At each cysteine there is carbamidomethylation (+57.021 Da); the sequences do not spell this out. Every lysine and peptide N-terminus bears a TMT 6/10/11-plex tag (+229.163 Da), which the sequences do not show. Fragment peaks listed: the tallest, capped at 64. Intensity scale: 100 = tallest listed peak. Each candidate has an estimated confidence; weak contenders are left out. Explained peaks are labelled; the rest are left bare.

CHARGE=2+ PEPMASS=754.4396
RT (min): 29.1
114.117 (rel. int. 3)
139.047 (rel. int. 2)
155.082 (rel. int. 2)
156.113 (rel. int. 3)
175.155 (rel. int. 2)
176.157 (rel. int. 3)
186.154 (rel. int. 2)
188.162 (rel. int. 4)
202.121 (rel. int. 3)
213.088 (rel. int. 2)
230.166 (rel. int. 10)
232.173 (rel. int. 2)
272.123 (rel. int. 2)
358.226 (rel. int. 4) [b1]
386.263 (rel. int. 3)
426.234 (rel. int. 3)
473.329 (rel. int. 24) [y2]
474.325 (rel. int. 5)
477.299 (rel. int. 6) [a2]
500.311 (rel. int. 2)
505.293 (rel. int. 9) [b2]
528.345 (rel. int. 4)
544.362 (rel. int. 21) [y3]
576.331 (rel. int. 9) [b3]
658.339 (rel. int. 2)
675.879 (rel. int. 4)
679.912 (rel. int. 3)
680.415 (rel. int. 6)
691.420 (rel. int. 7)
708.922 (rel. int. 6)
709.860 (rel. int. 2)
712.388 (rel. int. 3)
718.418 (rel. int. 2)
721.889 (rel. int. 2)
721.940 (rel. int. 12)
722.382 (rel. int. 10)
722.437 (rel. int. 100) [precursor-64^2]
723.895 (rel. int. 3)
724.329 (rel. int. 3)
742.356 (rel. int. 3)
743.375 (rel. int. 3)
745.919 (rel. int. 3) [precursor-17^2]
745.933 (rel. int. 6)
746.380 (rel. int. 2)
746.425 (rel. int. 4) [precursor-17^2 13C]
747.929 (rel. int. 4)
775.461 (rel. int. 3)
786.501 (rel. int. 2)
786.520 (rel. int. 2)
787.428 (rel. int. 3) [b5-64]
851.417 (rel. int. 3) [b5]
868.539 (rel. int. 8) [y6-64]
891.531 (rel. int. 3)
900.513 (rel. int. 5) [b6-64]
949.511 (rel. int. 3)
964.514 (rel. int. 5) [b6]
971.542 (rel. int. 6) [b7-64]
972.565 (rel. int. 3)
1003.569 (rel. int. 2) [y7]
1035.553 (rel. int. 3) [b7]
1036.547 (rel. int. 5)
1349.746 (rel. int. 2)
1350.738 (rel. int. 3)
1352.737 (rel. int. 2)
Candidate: QFAM[Oxidation]QIAPK (confident, 99%)
Modifications: oxidation on M4
Elemental formula: C63[13C]8H116N14[15N]2O17S
Monoisotopic mass: 1506.8634 Da
Error: +0.8 ppm
Share of listed intensity explained: 56%
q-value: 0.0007
Protein match: RNA helicase (HaLaN_15670, A0A699ZH91)
Location: 80-88
Neutral mass: 1506.865 Da
Order not shown by the fragments: M4-Q5, P8-K9

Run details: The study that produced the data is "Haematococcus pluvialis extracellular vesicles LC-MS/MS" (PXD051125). For digestion, trypsin was used.